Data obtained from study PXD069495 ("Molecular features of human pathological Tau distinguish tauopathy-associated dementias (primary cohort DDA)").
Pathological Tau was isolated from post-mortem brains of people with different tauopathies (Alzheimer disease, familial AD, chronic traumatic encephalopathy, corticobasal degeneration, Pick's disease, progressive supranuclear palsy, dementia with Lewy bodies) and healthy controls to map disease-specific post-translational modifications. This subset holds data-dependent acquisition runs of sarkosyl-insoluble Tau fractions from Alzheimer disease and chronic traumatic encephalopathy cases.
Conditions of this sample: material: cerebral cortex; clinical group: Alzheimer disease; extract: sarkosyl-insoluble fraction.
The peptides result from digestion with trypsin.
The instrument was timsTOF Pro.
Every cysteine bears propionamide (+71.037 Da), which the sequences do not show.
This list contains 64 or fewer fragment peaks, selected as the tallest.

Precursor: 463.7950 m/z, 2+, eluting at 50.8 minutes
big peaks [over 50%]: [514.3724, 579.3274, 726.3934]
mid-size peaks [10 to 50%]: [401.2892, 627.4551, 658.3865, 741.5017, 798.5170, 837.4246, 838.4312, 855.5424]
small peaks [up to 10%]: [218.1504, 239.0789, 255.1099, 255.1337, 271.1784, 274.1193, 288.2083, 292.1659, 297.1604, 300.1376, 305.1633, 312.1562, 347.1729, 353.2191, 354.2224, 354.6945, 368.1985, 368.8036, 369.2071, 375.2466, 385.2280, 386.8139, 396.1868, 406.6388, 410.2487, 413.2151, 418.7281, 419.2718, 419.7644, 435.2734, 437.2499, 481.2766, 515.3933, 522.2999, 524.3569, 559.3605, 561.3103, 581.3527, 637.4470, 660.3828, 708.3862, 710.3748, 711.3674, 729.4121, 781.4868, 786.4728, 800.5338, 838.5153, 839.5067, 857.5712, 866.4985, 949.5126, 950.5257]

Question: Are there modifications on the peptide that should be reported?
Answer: Modifications to report: none.

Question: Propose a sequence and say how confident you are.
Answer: AGGNLLILR, probability 0.99

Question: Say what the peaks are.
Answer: {"271.18": "y2-NH3", "288.21": "y2", "396.19": "b5-NH3", "401.29": "y3", "413.22": "b5", "419.76": "y8-NH3²⁺", "514.37": "y4", "627.46": "y5", "741.50": "y6", "781.49": "y7-NH3", "798.52": "y7", "838.52": "y8-NH3", "855.54": "y8"}

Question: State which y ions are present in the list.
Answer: y2, y3, y4, y5, y6, y7 and y8.

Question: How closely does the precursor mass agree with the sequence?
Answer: The m/z calculates to 463.7927, so the error is +4.9 ppm.

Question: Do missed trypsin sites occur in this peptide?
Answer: The peptide contains none.

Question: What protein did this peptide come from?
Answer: F-box only protein 41 (FBXO41, Q8TF61), residues 655 to 663.